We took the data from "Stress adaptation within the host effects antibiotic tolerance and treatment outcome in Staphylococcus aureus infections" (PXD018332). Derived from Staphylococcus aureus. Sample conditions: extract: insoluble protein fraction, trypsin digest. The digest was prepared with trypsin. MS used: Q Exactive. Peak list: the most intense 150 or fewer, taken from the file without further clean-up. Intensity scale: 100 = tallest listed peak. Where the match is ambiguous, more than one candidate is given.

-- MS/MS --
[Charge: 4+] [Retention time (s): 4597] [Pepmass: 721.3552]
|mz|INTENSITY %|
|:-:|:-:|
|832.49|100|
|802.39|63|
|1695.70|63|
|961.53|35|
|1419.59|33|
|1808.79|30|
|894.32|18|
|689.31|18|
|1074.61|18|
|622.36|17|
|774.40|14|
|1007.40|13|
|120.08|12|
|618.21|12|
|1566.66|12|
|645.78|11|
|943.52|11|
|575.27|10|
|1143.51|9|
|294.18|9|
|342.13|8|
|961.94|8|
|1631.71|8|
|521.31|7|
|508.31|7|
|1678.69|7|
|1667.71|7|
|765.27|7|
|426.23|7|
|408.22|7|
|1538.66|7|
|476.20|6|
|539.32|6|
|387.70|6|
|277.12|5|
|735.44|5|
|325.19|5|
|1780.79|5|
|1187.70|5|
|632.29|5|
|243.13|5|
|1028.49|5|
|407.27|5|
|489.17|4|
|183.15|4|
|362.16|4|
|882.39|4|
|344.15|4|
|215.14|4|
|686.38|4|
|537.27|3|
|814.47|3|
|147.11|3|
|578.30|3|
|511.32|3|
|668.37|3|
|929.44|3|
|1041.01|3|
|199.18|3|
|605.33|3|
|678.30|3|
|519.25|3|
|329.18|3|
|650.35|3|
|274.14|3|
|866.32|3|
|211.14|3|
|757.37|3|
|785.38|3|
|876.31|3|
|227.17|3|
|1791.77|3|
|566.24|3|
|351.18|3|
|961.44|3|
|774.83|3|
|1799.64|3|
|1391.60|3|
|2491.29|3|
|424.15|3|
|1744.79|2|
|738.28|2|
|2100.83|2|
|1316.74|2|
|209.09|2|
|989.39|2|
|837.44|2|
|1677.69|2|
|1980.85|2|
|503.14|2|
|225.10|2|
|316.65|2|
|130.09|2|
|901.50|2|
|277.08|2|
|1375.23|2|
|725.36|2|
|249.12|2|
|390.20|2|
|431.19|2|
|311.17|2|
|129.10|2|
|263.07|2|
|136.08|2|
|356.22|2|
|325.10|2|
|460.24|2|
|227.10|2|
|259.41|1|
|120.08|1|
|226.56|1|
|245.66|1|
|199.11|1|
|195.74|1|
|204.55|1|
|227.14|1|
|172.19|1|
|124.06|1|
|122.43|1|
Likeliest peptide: SHHNVGGLPEDM[Oxidation]EFELIEPINTLFK
Certainty: very strong
PTMs: oxidation on M12 | Formula: C129H196N32O41S | Calculated mass: 2881.3956 Da | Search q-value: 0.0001 | Residues whose order the peaks leave open: S1-H2, P9-E10
What each peak is: 832.49 [y7] | 802.39 [b8] | 1695.70 [b15] | 961.53 [y8] | 1419.59 [b13] | 1808.79 [b16] | 689.31 [b7] | 1074.61 [y9] | 622.36 [y5] | 774.40 [a8] | 120.08 [imm(F)] | 618.21 [internal-PEDM[Oxidation]E] | 1566.66 [b14] | 645.78 [b12^2+] | 943.52 [y8-H2O] | 575.27 [b5] | 1143.51 [b11] | 294.18 [y2] | 342.13 [internal-PED] | 1631.71 [b15-CH4SO] | 508.31 [y4] | 1678.69 [b15-NH3] | 1667.71 [a15] | 765.27 [internal-PEDM[Oxidation]EF] | 426.23 [internal-PINT] | 1538.66 [a14] | 476.20 [b4] | 539.32 [internal-PINTL] | 277.12 [internal-EF] | 735.44 [y6] | 325.19 [internal-PIN] | 1780.79 [a16] | 1187.70 [y10] | 632.29 [b6] | 243.13 [internal-EL] | 1028.49 [b10] | 407.27 [y3] | 489.17 [internal-PEDM[Oxidation]] | 183.15 [internal-LP-CO] | 362.16 [b3] | 344.15 [b3-H2O] | 215.14 [internal-TL] | 814.47 [y7-H2O] | 147.11 [y1] | 1041.01 [y17^2+] | 199.18 [internal-LI-CO] | 605.33 [y5-NH3] | 329.18 [internal-INT] | 211.14 [internal-LP] | 227.17 [internal-LI] | 1791.77 [b16-NH3] | 351.18 [internal-HNV] | 961.44 [b17^2+] | 774.83 [b14-H2O^2+] | 1391.60 [a13] | 424.15 [internal-M[Oxidation]EF] | 1744.79 [b16-CH4SO] | 1316.74 [y11] | 209.09 [internal-PE-H2O] | 1677.69 [b15-H2O] | 225.10 [b2] | 316.65 [b6^2+] | 130.09 [y1-NH3] | 277.08 [internal-M[Oxidation]E] | 249.12 [internal-EF-CO] | 390.20 [internal-FEL] | 311.17 [internal-INT-H2O] | 129.10 [y1-H2O] | 263.07 [internal-DM[Oxidation]] | 356.22 [internal-ELI] | 227.10 [internal-PE] | 199.11 [internal-PE-CO]